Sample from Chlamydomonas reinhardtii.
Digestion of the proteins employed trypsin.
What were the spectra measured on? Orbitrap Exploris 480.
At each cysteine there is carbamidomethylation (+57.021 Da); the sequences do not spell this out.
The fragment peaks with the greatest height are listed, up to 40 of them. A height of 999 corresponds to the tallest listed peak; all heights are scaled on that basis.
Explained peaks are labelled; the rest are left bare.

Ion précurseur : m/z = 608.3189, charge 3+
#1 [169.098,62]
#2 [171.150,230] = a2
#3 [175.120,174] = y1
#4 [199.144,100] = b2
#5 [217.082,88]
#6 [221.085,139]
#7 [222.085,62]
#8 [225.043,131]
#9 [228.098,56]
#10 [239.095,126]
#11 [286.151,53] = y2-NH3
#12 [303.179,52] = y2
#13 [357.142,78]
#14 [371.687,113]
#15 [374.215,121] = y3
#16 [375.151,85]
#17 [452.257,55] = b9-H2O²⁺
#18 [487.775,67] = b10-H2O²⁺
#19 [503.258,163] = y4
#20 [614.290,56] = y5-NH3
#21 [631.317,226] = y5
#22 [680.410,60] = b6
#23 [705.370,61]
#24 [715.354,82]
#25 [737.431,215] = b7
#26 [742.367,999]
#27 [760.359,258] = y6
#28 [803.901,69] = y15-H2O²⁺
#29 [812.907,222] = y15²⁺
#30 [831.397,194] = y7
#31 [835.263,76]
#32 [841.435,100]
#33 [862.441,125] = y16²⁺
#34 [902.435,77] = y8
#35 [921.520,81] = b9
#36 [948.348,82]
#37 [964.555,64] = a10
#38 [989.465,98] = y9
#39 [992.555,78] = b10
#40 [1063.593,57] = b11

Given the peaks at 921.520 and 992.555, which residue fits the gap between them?
Taking the difference yields 71.035, in agreement with alanine (A), residue mass 71.037.

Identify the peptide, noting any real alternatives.
VVERPVGPSAAEQEAQR
Assignment confidence: 99%

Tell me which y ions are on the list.
y1, y2, y3, y4, y5, y6, y7, y8, y9, y15 and y16.

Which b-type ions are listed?
b2, b6, b7, b9, b10 and b11.

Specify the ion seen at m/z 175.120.
The signal at m/z 175.120 corresponds to y1, namely the last residue (R), charge 1+.